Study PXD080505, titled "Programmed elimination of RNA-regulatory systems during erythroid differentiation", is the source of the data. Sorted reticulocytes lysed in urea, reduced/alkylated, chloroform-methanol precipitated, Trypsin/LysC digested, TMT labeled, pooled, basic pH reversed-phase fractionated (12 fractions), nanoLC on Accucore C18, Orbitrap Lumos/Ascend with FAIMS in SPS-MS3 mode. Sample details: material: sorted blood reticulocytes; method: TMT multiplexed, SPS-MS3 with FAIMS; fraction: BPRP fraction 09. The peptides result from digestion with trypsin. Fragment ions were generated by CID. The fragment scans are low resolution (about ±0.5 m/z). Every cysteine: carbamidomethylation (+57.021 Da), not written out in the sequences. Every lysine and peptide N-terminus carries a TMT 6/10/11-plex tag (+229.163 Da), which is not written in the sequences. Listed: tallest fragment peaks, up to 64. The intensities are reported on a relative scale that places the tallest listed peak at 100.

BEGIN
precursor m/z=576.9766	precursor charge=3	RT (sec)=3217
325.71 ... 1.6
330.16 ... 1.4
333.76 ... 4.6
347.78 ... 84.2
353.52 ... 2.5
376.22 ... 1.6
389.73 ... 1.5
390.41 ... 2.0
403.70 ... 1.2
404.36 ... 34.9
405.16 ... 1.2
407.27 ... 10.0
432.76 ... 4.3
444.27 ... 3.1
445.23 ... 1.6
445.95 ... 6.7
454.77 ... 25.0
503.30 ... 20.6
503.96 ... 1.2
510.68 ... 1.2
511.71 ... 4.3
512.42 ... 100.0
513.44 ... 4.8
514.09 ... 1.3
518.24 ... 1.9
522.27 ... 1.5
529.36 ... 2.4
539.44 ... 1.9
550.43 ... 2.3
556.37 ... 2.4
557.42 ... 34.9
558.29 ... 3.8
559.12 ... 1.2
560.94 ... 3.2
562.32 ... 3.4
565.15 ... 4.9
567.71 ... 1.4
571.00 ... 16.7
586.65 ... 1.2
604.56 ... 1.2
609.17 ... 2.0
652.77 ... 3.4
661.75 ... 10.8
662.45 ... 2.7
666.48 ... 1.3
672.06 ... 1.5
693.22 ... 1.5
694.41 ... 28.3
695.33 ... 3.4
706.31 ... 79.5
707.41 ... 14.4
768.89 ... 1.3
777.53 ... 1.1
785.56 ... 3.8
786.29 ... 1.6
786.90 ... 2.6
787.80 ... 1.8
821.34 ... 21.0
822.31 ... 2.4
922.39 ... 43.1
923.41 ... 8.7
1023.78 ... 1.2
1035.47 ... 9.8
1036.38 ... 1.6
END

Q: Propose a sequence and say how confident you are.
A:
  ITLHITDPSDMTR, high

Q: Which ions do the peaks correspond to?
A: 407.27 = y3; 609.17 = y5; 706.31 = y6; 821.34 = y7; 922.39 = y8; 1035.47 = y9; 444.27 = b2; 557.42 = b3; 694.41 = b4; 347.78 = b4 2+; 404.36 = b5 2+; 454.77 = b6 2+; 512.42 = b7 2+; 560.94 = b8 2+; 661.75 = b10 2+; 445.95 = b6-H2O 2+; 503.30 = b7-H2O 2+; 529.36 = a3; 571.00 = precursor-H2O 3+; 558.29 = b3 isotope; 695.33 = b4 isotope; 707.41 = y6 isotope; 822.31 = y7 isotope; 923.41 = y8 isotope; 1036.38 = y9 isotope